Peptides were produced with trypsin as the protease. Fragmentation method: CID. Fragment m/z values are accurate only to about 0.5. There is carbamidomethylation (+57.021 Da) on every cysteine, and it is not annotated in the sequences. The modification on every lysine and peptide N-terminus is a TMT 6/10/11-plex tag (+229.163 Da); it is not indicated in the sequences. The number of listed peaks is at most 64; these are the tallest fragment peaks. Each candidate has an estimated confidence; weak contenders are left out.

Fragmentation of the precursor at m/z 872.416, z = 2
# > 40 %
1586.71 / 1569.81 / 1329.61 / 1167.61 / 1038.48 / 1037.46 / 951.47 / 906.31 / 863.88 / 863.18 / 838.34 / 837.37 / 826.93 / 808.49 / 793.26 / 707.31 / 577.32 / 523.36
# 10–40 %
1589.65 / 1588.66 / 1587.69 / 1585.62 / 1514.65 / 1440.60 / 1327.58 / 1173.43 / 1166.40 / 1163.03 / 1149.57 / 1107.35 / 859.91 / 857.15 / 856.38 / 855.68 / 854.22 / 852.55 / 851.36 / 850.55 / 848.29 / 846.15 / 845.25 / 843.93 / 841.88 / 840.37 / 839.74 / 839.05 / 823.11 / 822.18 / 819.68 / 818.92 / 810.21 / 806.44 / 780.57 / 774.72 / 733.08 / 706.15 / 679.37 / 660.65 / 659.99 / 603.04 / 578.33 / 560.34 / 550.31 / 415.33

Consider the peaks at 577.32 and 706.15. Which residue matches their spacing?
That is a gap of 128.83, so it matches glutamate (E) (residue mass 129.04).

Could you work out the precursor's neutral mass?
The m/z less the proton mass (1.00728), all multiplied by 2, is 1742.817 Da.

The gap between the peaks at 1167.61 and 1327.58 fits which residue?
The two peaks differ by 159.97; this matches cysteine (C) with carbamidomethylation, residue mass 160.03.

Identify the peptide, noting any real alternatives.
#1 GQYEMLSECLER (confidence 0.99)

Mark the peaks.
b6	951.47
b8	1167.61
b4	707.31
b11	1569.81
y4	577.32
y8	1037.46
y6	793.26
precursor-H2O 2+	863.18
y7	906.31
y10	1329.61
y9	1166.40
b9	1327.58
b2	415.33
b8-H2O	1149.57
b10	1440.60
b3-H2O	560.34
y5	706.15
a3	550.31
a4	679.37

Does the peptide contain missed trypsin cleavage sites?
Zero.

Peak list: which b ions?
b2, b4, b6, b8, b9, b10 and b11.

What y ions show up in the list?
y4, y5, y6, y7, y8, y9 and y10.

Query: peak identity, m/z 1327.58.
Ion b9 is the peak at m/z 1327.58: the first 9 residues (GQYEMLSEC), charge 1+.